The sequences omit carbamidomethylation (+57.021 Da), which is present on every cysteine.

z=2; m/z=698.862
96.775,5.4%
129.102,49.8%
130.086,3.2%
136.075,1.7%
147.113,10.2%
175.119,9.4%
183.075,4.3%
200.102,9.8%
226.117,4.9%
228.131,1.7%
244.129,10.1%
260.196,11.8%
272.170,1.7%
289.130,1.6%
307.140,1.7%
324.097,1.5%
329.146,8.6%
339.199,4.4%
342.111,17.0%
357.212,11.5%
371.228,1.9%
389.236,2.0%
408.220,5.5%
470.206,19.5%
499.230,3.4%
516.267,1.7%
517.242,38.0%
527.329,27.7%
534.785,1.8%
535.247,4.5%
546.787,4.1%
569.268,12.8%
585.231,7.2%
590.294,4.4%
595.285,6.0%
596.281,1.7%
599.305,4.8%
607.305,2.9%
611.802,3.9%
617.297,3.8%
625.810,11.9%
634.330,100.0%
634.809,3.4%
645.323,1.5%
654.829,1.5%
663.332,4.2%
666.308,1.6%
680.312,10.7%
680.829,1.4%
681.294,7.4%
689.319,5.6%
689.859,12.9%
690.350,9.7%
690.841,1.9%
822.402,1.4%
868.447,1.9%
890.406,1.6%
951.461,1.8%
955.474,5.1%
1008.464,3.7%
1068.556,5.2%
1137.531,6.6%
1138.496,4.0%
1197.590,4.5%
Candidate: AQELSHRGEELK
ID confidence: 99%
Calculated monoisotopic mass: 1395.7106 Da
Share of listed intensity explained: 33%
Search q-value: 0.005
Residues the ladder does not order: L4-S5, R7-E9
Assignments:
96.775,5.4% n/a
129.102,49.8% y1-18
130.086,3.2% y1-17
136.075,1.7% n/a
147.113,10.2% y1
175.119,9.4% n/a
183.075,4.3% b2-17
200.102,9.8% b2
226.117,4.9% n/a
228.131,1.7% n/a
244.129,10.1% n/a
260.196,11.8% y2
272.170,1.7% n/a
289.130,1.6% n/a
307.140,1.7% n/a
324.097,1.5% n/a
329.146,8.6% b3
339.199,4.4% n/a
342.111,17.0% n/a
357.212,11.5% n/a
371.228,1.9% y3-18
389.236,2.0% y3
408.220,5.5% n/a
470.206,19.5% n/a
499.230,3.4% n/a
516.267,1.7% n/a
517.242,38.0% n/a
527.329,27.7% n/a
534.785,1.8% y9(2+)
535.247,4.5% n/a
546.787,4.1% n/a
569.268,12.8% b10(2+)
585.231,7.2% n/a
590.294,4.4% n/a
595.285,6.0% n/a
596.281,1.7% n/a
599.305,4.8% y10(2+)
607.305,2.9% n/a
611.802,3.9% n/a
617.297,3.8% b11-17(2+)
625.810,11.9% b11(2+)
634.330,100.0% n/a
634.809,3.4% n/a
645.323,1.5% n/a
654.829,1.5% y11-17(2+)
663.332,4.2% y11(2+)
666.308,1.6% b6
680.312,10.7% n/a
680.829,1.4% n/a
681.294,7.4% n/a
689.319,5.6% n/a
689.859,12.9% precursor-18(2+)
690.350,9.7% precursor-17(2+)
690.841,1.9% n/a
822.402,1.4% n/a
868.447,1.9% y7
890.406,1.6% n/a
951.461,1.8% n/a
955.474,5.1% n/a
1008.464,3.7% n/a
1068.556,5.2% n/a
1137.531,6.6% b10
1138.496,4.0% n/a
1197.590,4.5% n/a

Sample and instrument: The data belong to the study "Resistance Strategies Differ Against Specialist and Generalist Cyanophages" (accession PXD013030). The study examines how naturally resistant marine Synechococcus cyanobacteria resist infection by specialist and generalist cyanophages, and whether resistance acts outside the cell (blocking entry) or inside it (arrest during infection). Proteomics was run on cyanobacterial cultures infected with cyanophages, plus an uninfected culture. Recorded for this sample: organism: Synechococcus; treatment: cyanophage infection. Protein cleavage by trypsin. Run on Q Exactive, fragmented with HCD.